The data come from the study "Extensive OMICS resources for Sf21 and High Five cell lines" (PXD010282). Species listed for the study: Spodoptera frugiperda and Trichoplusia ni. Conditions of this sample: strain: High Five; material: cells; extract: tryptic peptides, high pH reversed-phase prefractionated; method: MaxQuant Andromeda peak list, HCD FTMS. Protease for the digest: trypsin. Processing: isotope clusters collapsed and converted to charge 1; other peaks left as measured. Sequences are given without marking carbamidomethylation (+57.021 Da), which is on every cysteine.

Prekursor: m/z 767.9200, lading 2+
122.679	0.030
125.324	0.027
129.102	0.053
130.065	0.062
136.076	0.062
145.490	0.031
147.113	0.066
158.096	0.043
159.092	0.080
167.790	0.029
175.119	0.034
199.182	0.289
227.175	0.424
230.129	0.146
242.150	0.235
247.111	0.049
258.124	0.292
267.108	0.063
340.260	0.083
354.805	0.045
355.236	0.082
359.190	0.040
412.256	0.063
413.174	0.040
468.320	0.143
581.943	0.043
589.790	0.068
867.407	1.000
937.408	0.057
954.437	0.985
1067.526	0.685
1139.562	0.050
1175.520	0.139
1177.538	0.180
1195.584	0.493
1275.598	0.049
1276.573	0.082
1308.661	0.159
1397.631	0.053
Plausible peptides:
#1 ILLQLSPTNQHDR | 0.99
Modifications: none
Chemical formula: C66H111N21O21
Precursor error: -0.6 ppm
Backbone bonds with an ion: 6 of 12
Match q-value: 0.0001
Identified fragments: 175.119 (y1 +R) | 867.407 (y7) | 954.437 (y8 +S) | 1067.526 (y9 +L) | 1195.584 (y10 +Q) | 1308.661 (y11 +L) | 227.175 (b2 +IL) | 340.260 (b3 +L) | 468.320 (b4 +Q) | 158.096 (y1-NH3) | 937.408 (y8-NH3) | 589.790 (y10-NH3 2+) | 199.182 (a2) | 242.150 (int LQ) | 355.236 (int LLQ)